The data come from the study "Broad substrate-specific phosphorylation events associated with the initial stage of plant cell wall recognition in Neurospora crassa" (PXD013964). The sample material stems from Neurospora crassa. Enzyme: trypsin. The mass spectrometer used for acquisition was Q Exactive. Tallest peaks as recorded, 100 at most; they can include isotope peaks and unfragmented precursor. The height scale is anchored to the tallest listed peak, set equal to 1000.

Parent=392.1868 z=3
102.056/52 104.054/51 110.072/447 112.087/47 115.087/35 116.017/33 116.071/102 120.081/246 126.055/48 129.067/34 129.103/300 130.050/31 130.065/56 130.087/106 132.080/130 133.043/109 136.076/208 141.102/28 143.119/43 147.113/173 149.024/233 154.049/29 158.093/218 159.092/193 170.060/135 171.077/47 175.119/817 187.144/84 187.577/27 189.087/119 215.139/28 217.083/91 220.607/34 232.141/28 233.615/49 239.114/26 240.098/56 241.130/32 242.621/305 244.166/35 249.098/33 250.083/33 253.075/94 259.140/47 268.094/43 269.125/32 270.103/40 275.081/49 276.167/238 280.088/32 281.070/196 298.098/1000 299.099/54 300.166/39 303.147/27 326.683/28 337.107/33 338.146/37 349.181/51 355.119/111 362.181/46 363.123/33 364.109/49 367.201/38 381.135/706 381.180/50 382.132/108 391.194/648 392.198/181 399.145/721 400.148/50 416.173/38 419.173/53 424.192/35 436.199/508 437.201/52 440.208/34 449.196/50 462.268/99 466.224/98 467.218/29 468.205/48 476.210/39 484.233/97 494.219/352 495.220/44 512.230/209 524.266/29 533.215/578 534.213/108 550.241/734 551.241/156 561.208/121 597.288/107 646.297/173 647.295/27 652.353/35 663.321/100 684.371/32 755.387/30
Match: C(+57.02)HTILNC(+57.02)TR
Assignment confidence: firm, 99%
Modifications: carbamidomethylation on C1 and carbamidomethylation on C7
Molecular formula: C46H79N17O15S2
Calculated monoisotopic mass: 1173.5383 Da
Error: +0.2 ppm
Explained intensity: 57%
Backbone bonds with an ion: 7 of 8
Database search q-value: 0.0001
Observed mass: 1173.539 Da
Peak labels: 110.072 [imm H] | 112.087 [imm R-NH3] | 133.043 [a1] | 158.093 [y1-NH3] | 175.119 [y1] | 187.144 [int TI-CO] | 215.139 [int TI] | 239.114 [int HT] | 259.140 [y2-NH3] | 270.103 [a2] | 275.081 [int NC(+57.02)] | 276.167 [y2] | 280.088 [b2-H2O] | 298.098 [b2] | 299.099 [b2 iso1] | 381.135 [b3-H2O] | 399.145 [b3] | 400.148 [b3 iso1] | 419.173 [y3-NH3] | 436.199 [y3] | 437.201 [y3 iso1] | 484.233 [a4] | 494.219 [b4-H2O] | 495.220 [b4-H2O iso1] | 512.230 [b4] | 533.215 [y4-NH3] | 550.241 [y4] | 551.241 [y4 iso1] | 646.297 [y5-NH3] | 647.295 [y5-NH3 iso1] | 663.321 [y5]